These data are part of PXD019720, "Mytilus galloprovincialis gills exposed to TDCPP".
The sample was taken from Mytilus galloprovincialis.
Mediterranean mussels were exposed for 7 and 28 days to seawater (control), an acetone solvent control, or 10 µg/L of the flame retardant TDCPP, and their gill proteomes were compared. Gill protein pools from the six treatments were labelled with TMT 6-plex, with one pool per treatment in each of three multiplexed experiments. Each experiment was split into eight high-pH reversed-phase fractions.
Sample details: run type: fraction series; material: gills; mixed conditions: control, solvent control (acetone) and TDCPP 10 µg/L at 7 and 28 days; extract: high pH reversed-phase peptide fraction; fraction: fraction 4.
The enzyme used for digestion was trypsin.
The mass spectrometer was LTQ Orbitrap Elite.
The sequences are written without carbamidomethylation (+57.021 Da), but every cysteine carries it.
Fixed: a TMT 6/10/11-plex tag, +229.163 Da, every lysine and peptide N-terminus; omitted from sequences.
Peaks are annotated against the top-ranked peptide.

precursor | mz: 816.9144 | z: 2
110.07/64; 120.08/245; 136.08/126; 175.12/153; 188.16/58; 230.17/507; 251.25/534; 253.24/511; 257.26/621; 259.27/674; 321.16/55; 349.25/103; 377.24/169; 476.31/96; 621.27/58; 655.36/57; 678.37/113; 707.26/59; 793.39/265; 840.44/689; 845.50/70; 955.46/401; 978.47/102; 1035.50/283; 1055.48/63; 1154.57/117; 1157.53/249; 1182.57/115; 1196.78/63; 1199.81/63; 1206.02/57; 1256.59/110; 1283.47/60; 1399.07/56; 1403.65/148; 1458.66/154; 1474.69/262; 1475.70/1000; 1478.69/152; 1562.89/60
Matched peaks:
175.12  y1+ +R
655.36  y5+
840.44  y7+ +GQ
955.46  y8+ +D
1157.53  y10+ +SD
1256.59  y11+ +V
377.24  b1+ +F
476.31  b2+ +V
678.37  b4+ +SD
793.39  b5+ +D
978.47  b7+ +GQ
1035.50  b8+ +G
1182.57  b9+ +F
321.16  y2-NH3+
349.25  a1+
1154.57  a9+
120.08  imm. F
136.08  imm. Y
230.17  cleaved tag
Sequence: FVSDDGQGFIYR
Reliability: 99%
Precursor mass error: -0.3 ppm
Intensity explained: 45%
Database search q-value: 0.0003
Observed mass: 1631.814 Da